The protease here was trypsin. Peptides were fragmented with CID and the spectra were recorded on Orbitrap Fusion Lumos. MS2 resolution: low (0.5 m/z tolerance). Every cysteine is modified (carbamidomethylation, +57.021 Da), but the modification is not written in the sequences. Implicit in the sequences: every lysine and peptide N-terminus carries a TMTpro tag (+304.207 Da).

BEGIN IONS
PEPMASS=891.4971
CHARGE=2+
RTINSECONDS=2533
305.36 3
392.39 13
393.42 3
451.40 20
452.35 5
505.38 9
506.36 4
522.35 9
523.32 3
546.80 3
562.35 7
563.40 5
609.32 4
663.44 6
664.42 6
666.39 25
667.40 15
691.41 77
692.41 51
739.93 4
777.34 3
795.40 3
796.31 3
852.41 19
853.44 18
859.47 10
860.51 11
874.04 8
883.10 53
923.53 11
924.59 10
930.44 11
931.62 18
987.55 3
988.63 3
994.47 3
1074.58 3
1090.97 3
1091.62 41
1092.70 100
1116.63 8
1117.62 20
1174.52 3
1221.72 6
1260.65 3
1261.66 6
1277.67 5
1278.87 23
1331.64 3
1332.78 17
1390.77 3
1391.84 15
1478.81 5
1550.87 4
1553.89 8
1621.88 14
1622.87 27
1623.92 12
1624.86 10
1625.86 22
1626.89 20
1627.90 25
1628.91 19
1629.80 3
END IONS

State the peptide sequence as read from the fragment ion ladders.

A neutral mass of 1780.980 Da follows from the precursor at m/z 891.4971 with charge 2+.

y series, reading in from the C-terminus, initial value water plus a proton (19.018):
y1 451.40: +432.38 = K(+304.21)
y2 522.35: +70.95 = A
y3 609.32: +86.97 = S
y4 666.39: +57.07 = G
y5 795.40: +129.01 = E
y6 852.41: +57.01 = G
y7 923.53: +71.12 = A
y8 994.47: +70.94 = A
y9 1091.62: +97.15 = P
y? 1277.67: +186.05 = possibly W, or A + D, or E + G, or S + V
y? 1390.77: +113.10 = L/I
From: last y ion; to: whole peptide (MH+); difference: 391.22 = S with the terminal +304.21

b series | from N-terminus | start H+ (1.007):
b1 392.39: +391.38 = S with the terminal +304.21
b2 505.38: +112.99 = L/I
b3 562.35: +56.97 = G
b4 691.41: +129.06 = E
b6 859.47: +168.06 = possibly A + P
b7 930.44: +70.97 = A
b8 987.55: +57.11 = G
b9 1116.63: +129.08 = E
b? 1331.64: +215.01 = possibly N + T, or Q + S
How far from the last b ion to MH+ minus water? 432.34 = K(+304.21)

Calculated mass 1780.982 Da; matched peptide SLGEPAAGEGSAK. The steps do not tell L from I, so the letters chosen there are not shown by the ladders.

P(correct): 99%
Annotated peaks: [(451.40, "y_1"), (522.35, "y_2"), (609.32, "y_3"), (666.39, "y_4"), (795.40, "y_5"), (852.41, "y_6"), (923.53, "y_7"), (994.47, "y_8"), (1091.62, "y_9"), (1277.67, "y_11"), (1390.77, "y_12"), (392.39, "b_1"), (505.38, "b_2"), (562.35, "b_3"), (691.41, "b_4"), (859.47, "b_6"), (930.44, "b_7"), (987.55, "b_8"), (1116.63, "b_9"), (1331.64, "b_12"), (1074.58, "y_9-NH3"), (663.44, "a_4"), (393.42, "b_1 M+1"), (452.35, "y_1 M+1"), (506.36, "b_2 M+1"), (523.32, "y_2 M+1")]